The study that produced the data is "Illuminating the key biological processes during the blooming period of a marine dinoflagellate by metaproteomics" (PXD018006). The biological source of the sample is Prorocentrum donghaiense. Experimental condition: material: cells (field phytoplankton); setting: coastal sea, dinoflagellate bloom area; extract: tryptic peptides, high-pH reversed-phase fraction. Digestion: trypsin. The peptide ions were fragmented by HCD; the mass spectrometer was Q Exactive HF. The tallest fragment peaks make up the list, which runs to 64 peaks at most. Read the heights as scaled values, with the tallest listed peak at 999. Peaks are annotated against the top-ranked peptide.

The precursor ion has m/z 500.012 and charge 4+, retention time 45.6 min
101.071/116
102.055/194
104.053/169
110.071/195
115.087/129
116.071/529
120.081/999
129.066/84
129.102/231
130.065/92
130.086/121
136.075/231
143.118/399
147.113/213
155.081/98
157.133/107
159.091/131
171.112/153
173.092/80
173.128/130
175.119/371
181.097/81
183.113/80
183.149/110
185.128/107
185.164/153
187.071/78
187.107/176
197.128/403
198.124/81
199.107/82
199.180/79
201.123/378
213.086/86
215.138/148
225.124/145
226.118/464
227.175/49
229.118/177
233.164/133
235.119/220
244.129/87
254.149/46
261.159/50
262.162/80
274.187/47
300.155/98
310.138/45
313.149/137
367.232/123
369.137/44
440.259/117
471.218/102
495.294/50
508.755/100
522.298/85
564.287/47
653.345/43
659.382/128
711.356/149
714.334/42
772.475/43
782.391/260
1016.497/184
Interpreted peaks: 175.119 = y1 +R | 564.287 = y5 | 711.356 = y6 +F | 782.391 = y7 +A | 1016.497 = y9 +PH | 508.755 = y9^2+ | 300.155 = b3 +EIG | 225.124 = b2-18 | 102.055 = a1 | 215.138 = a2 | 110.071 = immonium H | 120.081 = immonium F
Peptide call: EIGIPTEAGLPHAFGNAFR (90%)
PTMs: none | Chemical formula: C91H137N25O26 | Calculated monoisotopic mass: 1996.0167 Da | Explained intensity: 29% | Bonds covered: 6 of 18 | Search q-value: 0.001